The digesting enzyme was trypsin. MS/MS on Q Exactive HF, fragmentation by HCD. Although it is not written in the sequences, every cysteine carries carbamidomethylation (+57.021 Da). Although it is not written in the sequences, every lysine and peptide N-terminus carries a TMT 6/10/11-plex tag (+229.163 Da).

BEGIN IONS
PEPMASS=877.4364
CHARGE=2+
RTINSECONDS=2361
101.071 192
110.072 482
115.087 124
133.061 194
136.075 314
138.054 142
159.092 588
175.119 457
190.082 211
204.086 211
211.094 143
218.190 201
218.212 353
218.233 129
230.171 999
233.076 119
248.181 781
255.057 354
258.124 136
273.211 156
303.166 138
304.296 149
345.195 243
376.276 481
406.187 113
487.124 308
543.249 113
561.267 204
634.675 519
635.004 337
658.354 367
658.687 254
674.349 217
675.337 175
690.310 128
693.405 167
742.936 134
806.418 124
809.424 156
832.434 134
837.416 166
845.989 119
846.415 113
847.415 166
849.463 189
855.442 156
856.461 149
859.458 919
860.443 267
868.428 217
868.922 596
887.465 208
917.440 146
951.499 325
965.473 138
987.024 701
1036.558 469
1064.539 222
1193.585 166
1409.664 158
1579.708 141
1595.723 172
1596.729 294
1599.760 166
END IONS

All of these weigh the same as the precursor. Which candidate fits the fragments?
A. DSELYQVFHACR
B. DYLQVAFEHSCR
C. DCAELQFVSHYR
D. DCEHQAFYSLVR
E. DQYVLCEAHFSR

Candidate A, DSELYQVFHACR. The b and y ions that match come to 13 for A, 3 for B, 3 for C, 3 for D and 3 for E.

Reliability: confident, 99%
Ions assigned: 101.07 = immonium Q | 110.07 = immonium H | 136.08 = immonium Y | 175.12 = y1 | 230.17 = tag ion | 345.20 = b1 | 406.19 = y3 | 543.25 = y4 | 561.27 = b3 | 674.35 = b4 | 690.31 = y5 | 809.42 = a5 | 837.42 = b5 | 868.43 = precursor-H2O 2+ | 868.92 = precursor-NH3 2+ | 917.44 = y7 | 965.47 = b6 | 1064.54 = b7 | 1193.59 = y9 | 1409.66 = y11